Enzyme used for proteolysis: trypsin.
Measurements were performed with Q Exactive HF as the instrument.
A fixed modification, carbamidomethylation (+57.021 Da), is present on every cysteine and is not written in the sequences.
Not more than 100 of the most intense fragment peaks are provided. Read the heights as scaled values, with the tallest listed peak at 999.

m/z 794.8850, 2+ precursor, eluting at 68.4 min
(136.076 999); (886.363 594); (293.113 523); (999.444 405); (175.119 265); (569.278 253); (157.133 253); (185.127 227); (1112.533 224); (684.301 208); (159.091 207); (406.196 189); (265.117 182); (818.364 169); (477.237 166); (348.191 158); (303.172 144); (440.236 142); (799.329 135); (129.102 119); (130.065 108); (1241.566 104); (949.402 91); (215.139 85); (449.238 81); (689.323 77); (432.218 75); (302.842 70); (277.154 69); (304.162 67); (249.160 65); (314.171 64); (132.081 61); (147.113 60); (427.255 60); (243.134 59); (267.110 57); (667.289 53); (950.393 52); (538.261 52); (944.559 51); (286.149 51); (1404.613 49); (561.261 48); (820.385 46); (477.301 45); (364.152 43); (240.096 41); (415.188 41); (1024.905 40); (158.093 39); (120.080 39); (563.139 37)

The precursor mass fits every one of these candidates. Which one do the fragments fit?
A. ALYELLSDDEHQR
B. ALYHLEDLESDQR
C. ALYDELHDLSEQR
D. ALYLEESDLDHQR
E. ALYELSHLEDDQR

Choose A, ALYELLSDDEHQR.

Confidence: firm, 99%
Annotation: 136.076 -> imm(Y) | 157.133 -> a2 | 158.093 -> y1-NH3 | 175.119 -> y1 | 185.127 -> b2 | 215.139 -> internal-EL-CO | 243.134 -> internal-EL | 249.160 -> internal-LY-CO | 265.117 -> internal-YE-CO | 277.154 -> internal-LY | 286.149 -> y2-NH3 | 293.113 -> internal-YE | 303.172 -> y2 | 348.191 -> b3 | 406.196 -> internal-LYE | 440.236 -> y3 | 449.238 -> a4 | 477.237 -> b4 | 569.278 -> y4 | 667.289 -> y5-NH3 | 684.301 -> y5 | 799.329 -> y6 | 886.363 -> y7 | 999.444 -> y8 | 1112.533 -> y9 | 1241.566 -> y10 | 1404.613 -> y11
Probably mixed in: IGETHEGSATM[Oxidation]DWMEQEQER (3+), giving 304.162 -> y2 | 432.218 -> y3 | 538.261 -> b5 | 561.261 -> y4 | 689.323 -> y5 | 818.364 -> y6 | 949.402 -> y7